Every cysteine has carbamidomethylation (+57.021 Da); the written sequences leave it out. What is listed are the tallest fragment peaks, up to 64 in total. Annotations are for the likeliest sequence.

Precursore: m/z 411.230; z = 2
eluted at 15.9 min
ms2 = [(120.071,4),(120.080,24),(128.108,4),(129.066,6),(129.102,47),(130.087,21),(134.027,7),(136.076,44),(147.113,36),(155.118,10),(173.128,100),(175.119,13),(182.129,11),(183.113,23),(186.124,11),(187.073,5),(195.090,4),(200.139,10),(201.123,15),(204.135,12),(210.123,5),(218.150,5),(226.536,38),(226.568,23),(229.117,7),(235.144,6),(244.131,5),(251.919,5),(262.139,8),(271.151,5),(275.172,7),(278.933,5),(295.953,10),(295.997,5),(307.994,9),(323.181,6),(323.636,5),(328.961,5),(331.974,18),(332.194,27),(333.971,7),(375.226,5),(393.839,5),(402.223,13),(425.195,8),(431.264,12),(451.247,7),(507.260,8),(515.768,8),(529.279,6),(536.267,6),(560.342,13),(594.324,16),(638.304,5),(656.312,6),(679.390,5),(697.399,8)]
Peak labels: 147.11 -> y1 +K; 204.14 -> y2 +G; 275.17 -> y3 +A; 332.19 -> y4 +G; 431.26 -> y5 +V; 594.32 -> y6 +Y; 129.10 -> y1-18; 130.09 -> y1-17; 186.12 -> y2-18; 210.12 -> b2-18; 529.28 -> b5-18; 200.14 -> a2; 402.22 -> parent-18^2; 136.08 -> immonium Y
First choice: QVYVGAGK (99%)
Monoisotopic mass: 820.4443 Da; Intensity explained: 36%; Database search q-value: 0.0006

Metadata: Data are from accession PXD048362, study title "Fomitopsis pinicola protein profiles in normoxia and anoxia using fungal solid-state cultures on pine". The sample was prepared from Fomitopsis pinicola. Proteolysis was carried out with trypsin. Mass spectrometer used: Orbitrap Exploris 480.